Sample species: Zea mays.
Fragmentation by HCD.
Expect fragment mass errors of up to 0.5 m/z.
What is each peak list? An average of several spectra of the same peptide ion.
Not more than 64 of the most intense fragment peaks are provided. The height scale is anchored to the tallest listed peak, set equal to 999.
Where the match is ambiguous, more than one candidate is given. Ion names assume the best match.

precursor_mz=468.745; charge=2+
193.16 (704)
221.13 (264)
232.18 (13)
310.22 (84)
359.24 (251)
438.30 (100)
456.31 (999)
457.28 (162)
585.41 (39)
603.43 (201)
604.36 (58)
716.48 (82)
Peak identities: [(359.24, "y3"), (456.31, "y4"), (603.43, "y5"), (716.48, "y6"), (221.13, "b2"), (438.30, "y4-18"), (585.41, "y5-18"), (193.16, "a2"), (457.28, "y4 M+1"), (604.36, "y5 M+1")]
Proposed sequence: GYLFPPDK (99%)
Calculated mass: 935.4753 Da | Bonds covered: 4 of 7 | Residues whose order the peaks leave open: G1-Y2, P6-K8